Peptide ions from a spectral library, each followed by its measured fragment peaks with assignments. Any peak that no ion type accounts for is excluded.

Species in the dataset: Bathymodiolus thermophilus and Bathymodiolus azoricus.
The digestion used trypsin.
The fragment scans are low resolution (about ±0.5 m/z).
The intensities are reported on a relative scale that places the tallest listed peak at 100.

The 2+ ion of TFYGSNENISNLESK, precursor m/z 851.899
-----
345.30	12 (y3-H2O)
363.26	11 (y3)
590.48	9 (y5)
618.12	8 (y11²⁺)
677.37	73 (y6)
678.41	15 (y6 M+1)
728.12	100 (y13²⁺)
790.59	10 (y7)
801.67	9 (y14²⁺)
843.11	50 (precursor-H2O²⁺)
1009.48	9 (b9-NH3)
1026.39	21 (b9)
1027.41	13 (b9 M+1)
1033.50	24 (y9)
1147.68	20 (y10)
1234.69	11 (y11)
1235.59	8 (y11 M+1)
1274.62	20 (y12-NH3)
1291.64	36 (y12)
1292.61	8 (y12 M+1)
1454.70	8 (y13)
1469.72	17 (b13)
-----
Est. probability: 0.99

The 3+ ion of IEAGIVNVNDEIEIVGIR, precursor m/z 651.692
-----
279.31	13 (y5²⁺)
345.39	38 (y3)
444.51	64 (y4)
557.60	27 (y5)
558.55	11 (y5 M+1)
634.51	100 (b12²⁺)
686.48	49 (y6)
687.39	17 (y6 M+1)
698.73	35 (b13²⁺)
735.77	14 (y13²⁺)
755.33	40 (b14²⁺)
796.46	42 (b8)
805.14	88 (b15²⁺)
856.35	18 (y16²⁺)
1154.67	19 (b11)
1396.72	24 (b13)
-----
Est. probability: 0.99

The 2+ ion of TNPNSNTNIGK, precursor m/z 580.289
-----
216.08	10 (b2)
472.98	100 (y9²⁺)
571.63	17 (precursor-H2O²⁺)
733.59	3 (y7)
944.52	40 (y9)
945.57	18 (y9 M+1)
956.64	3 (b9)
957.58	1 (b9 M+1)
-----
Est. probability: 0.99

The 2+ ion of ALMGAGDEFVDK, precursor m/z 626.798
-----
262.17	4 (y2)
361.24	2 (y3)
416.30	4 (a5)
444.32	14 (b5)
508.35	4 (y4)
534.88	100 (y10²⁺)
588.33	3 (a7)
591.33	3 (y11²⁺)
617.67	18 (precursor-H2O²⁺)
637.49	3 (y5)
745.55	8 (b8)
752.37	5 (y6)
809.35	45 (y7)
810.38	14 (y7 M+1)
880.44	12 (y8)
881.48	6 (y8 M+1)
937.46	40 (y9)
938.44	18 (y9 M+1)
991.59	6 (b10)
992.52	4 (b10 M+1)
1068.51	19 (y10)
1069.50	7 (y10 M+1)
1106.49	2 (b11)
-----
Est. probability: 0.99